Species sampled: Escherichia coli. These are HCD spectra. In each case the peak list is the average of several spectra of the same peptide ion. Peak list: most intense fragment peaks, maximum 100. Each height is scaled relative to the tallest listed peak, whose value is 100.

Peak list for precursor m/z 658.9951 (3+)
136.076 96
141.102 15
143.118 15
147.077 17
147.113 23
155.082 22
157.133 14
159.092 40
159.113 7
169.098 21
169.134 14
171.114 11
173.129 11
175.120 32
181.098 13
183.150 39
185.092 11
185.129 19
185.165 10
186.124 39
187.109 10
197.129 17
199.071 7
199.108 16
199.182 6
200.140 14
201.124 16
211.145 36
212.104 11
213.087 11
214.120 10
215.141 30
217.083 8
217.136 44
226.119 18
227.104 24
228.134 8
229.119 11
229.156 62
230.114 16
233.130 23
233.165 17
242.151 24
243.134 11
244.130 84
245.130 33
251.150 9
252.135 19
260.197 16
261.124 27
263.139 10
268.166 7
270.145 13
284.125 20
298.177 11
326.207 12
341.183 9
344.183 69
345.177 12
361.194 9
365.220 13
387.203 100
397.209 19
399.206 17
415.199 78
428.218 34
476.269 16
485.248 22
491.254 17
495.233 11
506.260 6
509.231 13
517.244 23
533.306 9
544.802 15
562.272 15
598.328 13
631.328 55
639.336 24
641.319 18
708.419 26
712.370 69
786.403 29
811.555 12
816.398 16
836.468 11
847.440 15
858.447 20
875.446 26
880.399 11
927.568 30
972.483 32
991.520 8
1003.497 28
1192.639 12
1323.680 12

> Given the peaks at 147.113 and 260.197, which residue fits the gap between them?
Gap: 113.084 | Match: leucine or isoleucine (L/I) | Residue mass: 113.084

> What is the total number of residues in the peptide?
Peptide length = 15 residues.

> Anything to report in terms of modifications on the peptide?
Nope.

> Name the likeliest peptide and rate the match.
VRNDLNYQWFYSELK
Confidence in the match: 99%

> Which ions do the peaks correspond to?
147.113  y1
260.197  y2
476.269  y4
639.336  y5
786.403  y6
972.483  y7
485.248  b4
598.328  b5
712.370  b6
875.446  b7
1003.497  b8
847.440  a7
136.076  imm. Y
159.092  imm. W

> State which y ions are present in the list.
y1, y2, y4, y5, y6 and y7.

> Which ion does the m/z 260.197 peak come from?
m/z 260.197 is identified as y2, representing the last 2 residues (LK), charge 1+.

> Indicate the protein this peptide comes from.
Uncharacterized protein YdfO (ydfO, P76156), residues 14 to 28.

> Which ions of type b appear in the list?
b4, b5, b6, b7 and b8.